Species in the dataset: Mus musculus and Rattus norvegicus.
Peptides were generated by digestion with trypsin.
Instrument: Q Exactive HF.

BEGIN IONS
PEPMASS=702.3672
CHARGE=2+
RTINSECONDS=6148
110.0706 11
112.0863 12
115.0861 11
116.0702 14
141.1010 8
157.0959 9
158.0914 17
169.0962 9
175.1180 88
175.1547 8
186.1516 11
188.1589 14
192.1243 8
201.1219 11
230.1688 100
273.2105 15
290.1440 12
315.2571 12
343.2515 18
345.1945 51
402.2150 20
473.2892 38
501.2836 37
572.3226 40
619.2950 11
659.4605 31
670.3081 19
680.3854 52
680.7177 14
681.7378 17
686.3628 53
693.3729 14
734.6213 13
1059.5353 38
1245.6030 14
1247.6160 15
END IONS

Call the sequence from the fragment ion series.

The precursor has m/z 702.3672 and charge 2+, which gives a neutral mass of 1402.720 Da.

The y series is read from the C-terminus and starts from water plus a proton (19.018):
y1 175.1180: +156.1002 = R
y2 290.1440: +115.0260 = D
y ion 619.2950: +329.1510 = an open gap
y ion 1059.5353: +440.2403 = an open gap
From the last y ion up to MH+: 344.19 = D with the terminal +229.16

Reading the b ions from the N-terminus, with a proton (1.007) as the start:
b1 345.1945: +344.1872 = D with the terminal +229.16
b2 402.2150: +57.0205 = G
b3 501.2836: +99.0686 = V
b4 572.3226: +71.0390 = A
b5 686.3628: +114.0402 = N

From b 686.3628, y 619.2950 and the neutral mass: 99.08 = V

Partial sequence: [TMT6plex]-DGVANV{329.1510}DR.

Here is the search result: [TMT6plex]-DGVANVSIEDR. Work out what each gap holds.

SIE accounts for the 329.1510 gap (calc. 329.159).
The peptide's calculated mass is 1402.726 Da.

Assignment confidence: 0.99
Annotation: 112.0863 imm. R-17, 157.0959 internal-GV, 158.0914 y(1)-17, 175.1180 y(1), 201.1219 internal-SI, 230.1688 intact tag, 290.1440 y(2), 345.1945 b(1), 402.2150 b(2), 473.2892 a(3), 501.2836 b(3), 572.3226 b(4), 619.2950 y(5), 686.3628 b(5), 1059.5353 y(10)